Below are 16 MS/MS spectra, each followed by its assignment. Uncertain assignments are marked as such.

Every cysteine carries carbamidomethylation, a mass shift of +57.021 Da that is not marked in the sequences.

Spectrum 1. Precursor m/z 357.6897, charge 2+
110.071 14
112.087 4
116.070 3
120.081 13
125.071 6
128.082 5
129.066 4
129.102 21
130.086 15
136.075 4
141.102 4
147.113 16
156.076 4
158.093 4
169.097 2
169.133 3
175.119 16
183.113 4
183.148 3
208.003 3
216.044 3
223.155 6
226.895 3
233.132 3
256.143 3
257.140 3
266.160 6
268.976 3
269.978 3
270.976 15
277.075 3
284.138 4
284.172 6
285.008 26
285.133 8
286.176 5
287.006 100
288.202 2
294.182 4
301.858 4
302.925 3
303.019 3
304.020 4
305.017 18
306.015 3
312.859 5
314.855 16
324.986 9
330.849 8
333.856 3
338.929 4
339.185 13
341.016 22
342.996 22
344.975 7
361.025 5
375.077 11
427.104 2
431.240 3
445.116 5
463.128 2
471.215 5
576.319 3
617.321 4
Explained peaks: no assignments
Candidates: not identified

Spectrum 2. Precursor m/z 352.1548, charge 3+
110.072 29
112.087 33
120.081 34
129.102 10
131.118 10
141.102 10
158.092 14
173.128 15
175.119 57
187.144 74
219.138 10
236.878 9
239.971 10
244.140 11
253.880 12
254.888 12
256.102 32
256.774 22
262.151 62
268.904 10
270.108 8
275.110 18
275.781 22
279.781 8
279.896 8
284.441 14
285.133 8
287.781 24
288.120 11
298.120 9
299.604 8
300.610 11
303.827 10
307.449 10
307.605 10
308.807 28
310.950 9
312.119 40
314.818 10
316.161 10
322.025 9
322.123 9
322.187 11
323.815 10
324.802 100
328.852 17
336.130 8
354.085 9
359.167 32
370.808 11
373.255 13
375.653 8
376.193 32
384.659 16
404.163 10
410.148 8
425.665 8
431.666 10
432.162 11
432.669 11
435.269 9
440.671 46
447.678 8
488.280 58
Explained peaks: no assignments
Candidates: no confident match

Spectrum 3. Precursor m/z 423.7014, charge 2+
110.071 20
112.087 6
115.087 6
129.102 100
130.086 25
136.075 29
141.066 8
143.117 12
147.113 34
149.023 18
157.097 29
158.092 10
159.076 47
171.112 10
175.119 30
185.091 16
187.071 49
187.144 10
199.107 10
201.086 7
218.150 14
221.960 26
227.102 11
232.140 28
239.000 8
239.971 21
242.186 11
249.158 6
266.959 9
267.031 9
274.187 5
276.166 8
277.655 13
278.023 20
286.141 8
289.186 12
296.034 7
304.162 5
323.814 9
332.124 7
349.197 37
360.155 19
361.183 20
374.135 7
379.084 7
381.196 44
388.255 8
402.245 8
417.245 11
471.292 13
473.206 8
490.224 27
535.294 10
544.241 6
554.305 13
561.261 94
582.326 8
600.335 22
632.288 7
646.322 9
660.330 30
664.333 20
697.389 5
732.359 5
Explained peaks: 175.12 [y1] | 232.14 [y2] | 361.18 [y3] | 490.22 [y4] | 561.26 [y5] | 660.33 [y6] | 187.07 [b2] | 286.14 [b3] | 158.09 [y1-NH3] | 544.24 [y5-NH3] | 159.08 [a2] | 112.09 [imm(R-NH3)]
Candidates:
  DAVAEEGR	probable
Formula: C33H55N11O15 | Precursor mass error: +0.4 ppm | Bond coverage: 6 of 7 | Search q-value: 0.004 | Stretches of unproven order: D1-A2

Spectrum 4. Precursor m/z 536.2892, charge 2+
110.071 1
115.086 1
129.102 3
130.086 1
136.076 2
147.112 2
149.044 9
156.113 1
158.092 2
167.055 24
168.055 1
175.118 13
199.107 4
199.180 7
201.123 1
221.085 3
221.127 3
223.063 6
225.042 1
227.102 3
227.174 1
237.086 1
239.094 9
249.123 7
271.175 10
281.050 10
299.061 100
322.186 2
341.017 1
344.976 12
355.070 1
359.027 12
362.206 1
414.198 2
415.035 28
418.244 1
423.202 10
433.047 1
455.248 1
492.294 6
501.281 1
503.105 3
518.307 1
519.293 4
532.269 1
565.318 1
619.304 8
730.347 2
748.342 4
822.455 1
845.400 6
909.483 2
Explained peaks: 147.11 [y1] | 532.27 [y5] | 619.30 [y6] | 748.34 [y7] | 845.40 [y8] | 423.20 [y8^2+] | 227.17 [b2] | 129.10 [y1-H2O] | 130.09 [y1-NH3] | 414.20 [y8-H2O^2+] | 199.18 [a2]
Candidates:
  LLPESGAQEK	probable
Formula: C46H78N12O17 | Precursor mass error: +2.9 ppm | Bond coverage: 5 of 9 | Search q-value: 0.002 | Stretches of unproven order: G6-E9

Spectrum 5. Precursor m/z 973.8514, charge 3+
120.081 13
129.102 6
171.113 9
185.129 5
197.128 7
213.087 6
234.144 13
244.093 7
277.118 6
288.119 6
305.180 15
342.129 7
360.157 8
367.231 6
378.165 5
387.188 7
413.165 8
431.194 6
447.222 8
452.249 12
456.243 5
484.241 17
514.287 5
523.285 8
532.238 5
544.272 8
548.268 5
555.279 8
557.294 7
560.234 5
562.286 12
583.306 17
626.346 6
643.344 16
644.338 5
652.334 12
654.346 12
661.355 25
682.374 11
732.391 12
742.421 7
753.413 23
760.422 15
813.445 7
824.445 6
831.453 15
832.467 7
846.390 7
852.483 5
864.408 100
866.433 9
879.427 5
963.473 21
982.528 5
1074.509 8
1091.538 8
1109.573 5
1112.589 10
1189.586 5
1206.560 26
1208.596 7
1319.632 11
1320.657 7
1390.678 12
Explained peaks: no assignments
Candidates: unknown

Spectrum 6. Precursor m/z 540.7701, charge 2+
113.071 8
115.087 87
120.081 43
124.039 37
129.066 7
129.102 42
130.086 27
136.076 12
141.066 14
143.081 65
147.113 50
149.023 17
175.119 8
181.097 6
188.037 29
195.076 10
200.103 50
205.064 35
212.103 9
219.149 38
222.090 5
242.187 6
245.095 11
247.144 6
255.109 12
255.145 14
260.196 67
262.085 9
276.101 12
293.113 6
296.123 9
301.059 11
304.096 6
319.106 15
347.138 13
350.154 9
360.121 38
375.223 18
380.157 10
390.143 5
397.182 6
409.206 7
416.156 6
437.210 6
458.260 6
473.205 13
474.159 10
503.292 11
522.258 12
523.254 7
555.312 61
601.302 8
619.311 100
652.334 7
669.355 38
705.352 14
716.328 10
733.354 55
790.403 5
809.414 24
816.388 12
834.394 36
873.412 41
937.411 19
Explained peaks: 175.12 [y1] | 503.29 [y4] | 705.35 [y6] | 834.39 [y7] | 247.14 [b2] | 816.39 [y7-H2O] | 219.15 [a2] | 120.08 [imm(F)]
Candidates:
  FVESDQVTR	favoured

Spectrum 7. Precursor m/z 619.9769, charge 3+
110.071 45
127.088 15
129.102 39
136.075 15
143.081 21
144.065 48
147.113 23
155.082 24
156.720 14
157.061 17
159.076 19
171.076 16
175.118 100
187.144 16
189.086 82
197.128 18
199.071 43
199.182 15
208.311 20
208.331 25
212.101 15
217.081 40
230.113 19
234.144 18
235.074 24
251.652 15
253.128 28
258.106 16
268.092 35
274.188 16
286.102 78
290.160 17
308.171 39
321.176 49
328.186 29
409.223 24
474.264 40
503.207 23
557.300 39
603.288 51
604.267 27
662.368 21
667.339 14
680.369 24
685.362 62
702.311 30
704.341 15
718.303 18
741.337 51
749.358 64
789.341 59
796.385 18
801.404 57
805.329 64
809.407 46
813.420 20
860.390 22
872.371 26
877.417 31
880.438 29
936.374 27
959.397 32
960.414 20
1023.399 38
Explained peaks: 175.12 [y1] | 274.19 [y2] | 474.26 [y4] | 749.36 [y6] | 877.42 [y7] | 308.17 [b3] | 409.22 [b4] | 680.37 [b7] | 809.41 [b8] | 880.44 [b9] | 557.30 [y5-CH4SO] | 603.29 [y5-H2O] | 604.27 [y5-NH3] | 685.36 [y6-CH4SO] | 813.42 [y7-CH4SO] | 860.39 [y7-NH3] | 290.16 [b3-H2O] | 662.37 [b7-H2O] | 110.07 [imm(H)]
Candidates:
  GIHTLSAEATQQM(ox)EAVR	secure
Formula: C76H128N24O28S | Precursor mass error: +2.0 ppm | Bond coverage: 10 of 16 | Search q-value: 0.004 | Stretches of unproven order: G1-H3, L5-A7, Q12-M13, E14-A15

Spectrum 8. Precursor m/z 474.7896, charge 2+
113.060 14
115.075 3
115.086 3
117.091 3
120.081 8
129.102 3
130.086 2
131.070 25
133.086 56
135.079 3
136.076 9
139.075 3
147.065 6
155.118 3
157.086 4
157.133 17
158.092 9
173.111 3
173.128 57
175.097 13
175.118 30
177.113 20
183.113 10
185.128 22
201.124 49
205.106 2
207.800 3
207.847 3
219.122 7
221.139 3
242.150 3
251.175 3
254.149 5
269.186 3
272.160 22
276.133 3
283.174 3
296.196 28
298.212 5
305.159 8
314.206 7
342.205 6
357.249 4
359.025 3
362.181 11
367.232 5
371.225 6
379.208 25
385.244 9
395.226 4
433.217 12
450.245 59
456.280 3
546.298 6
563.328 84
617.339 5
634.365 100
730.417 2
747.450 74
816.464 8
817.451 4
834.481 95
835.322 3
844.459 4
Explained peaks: no assignments
Candidates: unassigned

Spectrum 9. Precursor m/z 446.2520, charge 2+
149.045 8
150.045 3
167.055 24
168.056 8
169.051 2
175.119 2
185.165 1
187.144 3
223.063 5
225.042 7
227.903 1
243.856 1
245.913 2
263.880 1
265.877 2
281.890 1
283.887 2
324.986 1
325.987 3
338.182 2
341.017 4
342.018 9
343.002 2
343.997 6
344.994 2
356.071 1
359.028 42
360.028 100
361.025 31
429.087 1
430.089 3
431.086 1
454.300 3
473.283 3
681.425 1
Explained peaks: no assignments
Candidates: not identified

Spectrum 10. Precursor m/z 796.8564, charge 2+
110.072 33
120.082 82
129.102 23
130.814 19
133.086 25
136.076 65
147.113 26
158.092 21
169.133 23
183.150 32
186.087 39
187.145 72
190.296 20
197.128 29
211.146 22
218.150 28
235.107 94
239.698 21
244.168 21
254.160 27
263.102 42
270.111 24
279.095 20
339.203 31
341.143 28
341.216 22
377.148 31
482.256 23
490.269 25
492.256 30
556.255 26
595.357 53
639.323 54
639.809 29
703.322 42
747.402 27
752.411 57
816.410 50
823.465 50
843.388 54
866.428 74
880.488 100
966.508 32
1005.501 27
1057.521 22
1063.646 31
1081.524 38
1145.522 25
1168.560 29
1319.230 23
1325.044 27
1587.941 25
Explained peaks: 556.26 [y4] | 703.32 [y5] | 816.41 [y6] | 1145.52 [y9] | 263.10 [b2] | 377.15 [b3] | 158.09 [y1-NH3] | 492.26 [y4-CH4SO] | 639.32 [y5-CH4SO] | 752.41 [y6-CH4SO] | 966.51 [y8-CH4SO] | 1081.52 [y9-CH4SO] | 235.11 [a2] | 120.08 [imm(F)]
Candidates:
  DFNADDVIFSFM(ox)R	probable
Formula: C71H101N17O23S | Precursor mass error: +0.3 ppm | Bond coverage: 6 of 12 | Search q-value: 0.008 | Stretches of unproven order: D1-F2, D5-V7, S10-R13

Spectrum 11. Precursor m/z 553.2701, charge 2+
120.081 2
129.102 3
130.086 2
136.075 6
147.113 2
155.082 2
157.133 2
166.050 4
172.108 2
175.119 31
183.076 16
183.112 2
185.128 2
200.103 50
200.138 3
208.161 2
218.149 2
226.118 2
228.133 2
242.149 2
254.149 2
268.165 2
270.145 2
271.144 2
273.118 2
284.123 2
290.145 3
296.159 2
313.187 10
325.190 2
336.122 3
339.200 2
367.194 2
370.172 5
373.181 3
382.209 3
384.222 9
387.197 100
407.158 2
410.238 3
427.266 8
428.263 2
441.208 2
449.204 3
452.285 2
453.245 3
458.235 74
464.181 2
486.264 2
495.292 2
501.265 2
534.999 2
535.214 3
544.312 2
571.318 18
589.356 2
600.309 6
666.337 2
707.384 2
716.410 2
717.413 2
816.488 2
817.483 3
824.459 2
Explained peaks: no assignments
Candidates: unassigned

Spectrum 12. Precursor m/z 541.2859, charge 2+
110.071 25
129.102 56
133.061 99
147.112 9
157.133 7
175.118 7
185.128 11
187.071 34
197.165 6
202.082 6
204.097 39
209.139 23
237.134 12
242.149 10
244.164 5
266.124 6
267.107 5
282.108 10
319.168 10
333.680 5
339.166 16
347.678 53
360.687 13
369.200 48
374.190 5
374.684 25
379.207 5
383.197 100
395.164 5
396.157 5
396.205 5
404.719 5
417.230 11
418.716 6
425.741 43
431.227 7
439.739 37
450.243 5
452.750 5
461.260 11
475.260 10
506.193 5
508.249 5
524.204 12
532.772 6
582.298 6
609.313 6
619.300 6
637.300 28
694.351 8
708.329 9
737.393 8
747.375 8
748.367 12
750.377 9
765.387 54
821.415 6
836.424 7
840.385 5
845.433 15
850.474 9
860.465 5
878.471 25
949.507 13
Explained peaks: 147.11 [y1] | 845.43 [y8] | 237.13 [b2] | 637.30 [b6] | 129.10 [y1-H2O] | 209.14 [a2] | 532.77 [prec-NH3^2+] | 110.07 [imm(H)]
Candidates:
  HVPSTDGQLK	outside chance

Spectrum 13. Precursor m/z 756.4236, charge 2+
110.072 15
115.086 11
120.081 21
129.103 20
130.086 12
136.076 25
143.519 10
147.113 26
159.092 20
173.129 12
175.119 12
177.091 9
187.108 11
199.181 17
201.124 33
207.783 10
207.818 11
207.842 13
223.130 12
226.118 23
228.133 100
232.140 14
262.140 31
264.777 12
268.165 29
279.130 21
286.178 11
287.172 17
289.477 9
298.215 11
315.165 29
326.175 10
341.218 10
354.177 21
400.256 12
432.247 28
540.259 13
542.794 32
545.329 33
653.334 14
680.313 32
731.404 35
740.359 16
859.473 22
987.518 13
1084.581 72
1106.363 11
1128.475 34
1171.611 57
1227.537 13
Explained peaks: 147.11 [y1] | 262.14 [y2] | 432.25 [y4] | 545.33 [y5] | 731.40 [y6] | 859.47 [y7] | 987.52 [y8] | 1084.58 [y9] | 542.79 [y9^2+] | 1171.61 [y10] | 228.13 [b3] | 341.22 [b4] | 129.10 [y1-H2O] | 130.09 [y1-NH3] | 173.13 [int. IS-CO] | 201.12 [int. IS] | 226.12 [int. PQ] | 354.18 [int. PQQ] | 540.26 [int. PQQW] | 159.09 [imm(W)]
Candidates:
  GGIISPQQWLGIDK	probable
Formula: C69H110N18O20 | Precursor mass error: +12.1 ppm | Bond coverage: 10 of 13 | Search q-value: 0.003 | Stretches of unproven order: G1-I3, G11-I12

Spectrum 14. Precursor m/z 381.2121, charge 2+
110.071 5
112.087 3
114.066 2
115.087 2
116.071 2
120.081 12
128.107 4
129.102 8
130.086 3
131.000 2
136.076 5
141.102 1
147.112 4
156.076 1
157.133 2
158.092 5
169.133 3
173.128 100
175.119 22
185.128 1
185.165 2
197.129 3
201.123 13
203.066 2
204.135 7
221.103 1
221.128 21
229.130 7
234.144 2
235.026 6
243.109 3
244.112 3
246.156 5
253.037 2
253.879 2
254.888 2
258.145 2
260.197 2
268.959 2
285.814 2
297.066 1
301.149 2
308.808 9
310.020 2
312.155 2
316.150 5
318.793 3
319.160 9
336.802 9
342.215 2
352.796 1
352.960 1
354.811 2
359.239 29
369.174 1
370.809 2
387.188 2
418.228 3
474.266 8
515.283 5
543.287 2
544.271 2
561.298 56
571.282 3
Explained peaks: 175.12 [y1] | 246.16 [y2] | 359.24 [y3] | 474.27 [y4] | 561.30 [y5] | 201.12 [b2] | 158.09 [y1-NH3] | 229.13 [y2-NH3] | 342.22 [y3-NH3] | 543.29 [y5-H2O] | 544.27 [y5-NH3] | 173.13 [a2] | 157.13 [int. IA-CO] | 185.13 [int. IA] | 203.07 [int. SD] | 316.15 [int. LSD] | 387.19 [int. SDIA] | 112.09 [imm(R-NH3)]
Candidates:
  SLSDIAR	probable
Formula: C31H56N10O12 | Precursor mass error: +2.3 ppm | Bond coverage: 5 of 6 | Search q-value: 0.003 | Stretches of unproven order: S1-L2

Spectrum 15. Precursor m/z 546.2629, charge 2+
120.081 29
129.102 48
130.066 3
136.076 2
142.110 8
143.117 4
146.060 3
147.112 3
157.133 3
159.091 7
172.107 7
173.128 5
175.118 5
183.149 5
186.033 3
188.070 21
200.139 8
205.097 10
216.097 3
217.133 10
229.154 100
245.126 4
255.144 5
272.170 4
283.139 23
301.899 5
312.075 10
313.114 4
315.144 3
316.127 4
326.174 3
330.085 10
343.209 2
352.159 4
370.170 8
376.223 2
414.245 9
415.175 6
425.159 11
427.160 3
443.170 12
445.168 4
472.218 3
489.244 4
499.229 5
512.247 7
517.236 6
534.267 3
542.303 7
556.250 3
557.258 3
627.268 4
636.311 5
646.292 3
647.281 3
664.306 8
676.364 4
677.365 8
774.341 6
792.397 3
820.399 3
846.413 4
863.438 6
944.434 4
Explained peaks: 175.12 [y1] | 512.25 [y4] | 627.27 [y5] | 774.34 [y6] | 944.43 [y8] | 205.10 [b2] | 245.13 [y2-NH3] | 120.08 [imm(F)] | 136.08 [imm(Y)]
Candidates:
  FGLFDYSSR	probable
Formula: C51H70N12O15 | Precursor mass error: +2.6 ppm | Bond coverage: 6 of 8 | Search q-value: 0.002 | Stretches of unproven order: Y6-S8

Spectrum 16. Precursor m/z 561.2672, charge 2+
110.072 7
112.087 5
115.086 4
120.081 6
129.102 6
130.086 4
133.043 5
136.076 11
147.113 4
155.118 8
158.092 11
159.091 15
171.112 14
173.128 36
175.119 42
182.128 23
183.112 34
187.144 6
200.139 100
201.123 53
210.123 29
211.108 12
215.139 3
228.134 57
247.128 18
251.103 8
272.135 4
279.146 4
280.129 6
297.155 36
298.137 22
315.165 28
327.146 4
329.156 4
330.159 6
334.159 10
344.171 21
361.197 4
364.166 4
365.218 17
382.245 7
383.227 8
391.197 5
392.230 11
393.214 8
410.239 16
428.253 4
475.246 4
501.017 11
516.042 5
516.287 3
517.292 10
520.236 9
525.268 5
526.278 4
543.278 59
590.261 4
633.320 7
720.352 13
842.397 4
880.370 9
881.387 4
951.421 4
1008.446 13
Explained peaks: 175.12 [y1] | 391.20 [y3] | 520.24 [y4] | 633.32 [y5] | 720.35 [y6] | 880.37 [y7] | 951.42 [y8] | 1008.45 [y9] | 171.11 [b2] | 158.09 [y1-NH3] | 112.09 [imm(R-NH3)] | 133.04 [imm(C(cam))]
Candidates:
  LGACSLESER	probable
Formula: C44H76N14O18S | Precursor mass error: +1.4 ppm | Bond coverage: 8 of 9 | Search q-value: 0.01 | Stretches of unproven order: S8-E9

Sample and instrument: Protease used: trypsin. For these measurements the instrument was Q Exactive and fragmentation was done by HCD.